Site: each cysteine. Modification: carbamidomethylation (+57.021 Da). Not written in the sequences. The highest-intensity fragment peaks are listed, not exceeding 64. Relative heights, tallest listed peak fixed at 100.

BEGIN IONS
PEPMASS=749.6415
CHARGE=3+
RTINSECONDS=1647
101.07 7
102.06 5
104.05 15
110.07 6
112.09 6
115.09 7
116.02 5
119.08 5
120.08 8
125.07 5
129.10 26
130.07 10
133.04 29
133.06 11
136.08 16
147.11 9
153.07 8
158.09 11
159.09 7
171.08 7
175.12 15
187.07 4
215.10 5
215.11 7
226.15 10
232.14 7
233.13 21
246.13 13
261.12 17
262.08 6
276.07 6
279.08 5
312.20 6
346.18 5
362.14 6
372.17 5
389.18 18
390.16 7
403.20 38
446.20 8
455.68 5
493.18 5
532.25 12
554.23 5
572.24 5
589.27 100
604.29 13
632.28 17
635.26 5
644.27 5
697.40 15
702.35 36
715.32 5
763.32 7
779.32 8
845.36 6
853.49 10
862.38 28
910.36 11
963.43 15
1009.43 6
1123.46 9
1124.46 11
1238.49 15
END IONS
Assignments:
175.12	y1 +R
232.14	y2 +G
346.18	y3 +N
403.20	y4 +G
532.25	y5 +E
589.27	y6 +G
702.35	y7 +L
862.38	y8 +C
963.43	y9 +T
1123.46	y10 +C
1238.49	y11 +D
261.12	b2 +PY
389.18	b3 +Q
446.20	b4 +G
632.28	b5 +W
779.32	b6 +M(ox)
910.36	b7 +M
1009.43	b8 +V
1124.46	b9 +D
158.09	y1-NH3
215.11	y2-NH3
572.24	y6-NH3
845.36	y8-NH3
715.32	b6-CH4SO
233.13	a2
604.29	a5
187.07	int. GE
215.10	int. VD
262.08	int. CT
276.07	int. DC
279.08	int. M(ox)M
372.17	int. QGW
493.18	int. M(ox)MVD
101.07	Imm-Q
102.06	Imm-E
104.05	Imm-M
112.09	Imm-R-NH3
133.04	Imm-C(cam)
136.08	Imm-Y
159.09	Imm-W
Call: PYQGWM(ox)MVDCTCLGEGNGR
P(correct): 80%
Also possible: PYQGWMM(ox)VDCTCLGEGNGR (confidence 15%)
Source protein: Fibronectin (FN1, Q28377)
Species: Equus caballus
Observed mass: 2245.903 Da

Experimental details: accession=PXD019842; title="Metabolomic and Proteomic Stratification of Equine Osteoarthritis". Sampled organism(s): Equus caballus. Sample conditions: material: synovial fluid; extract: ProteoMiner depleted. The protease used was trypsin. Mass spectrometer used: Q Exactive.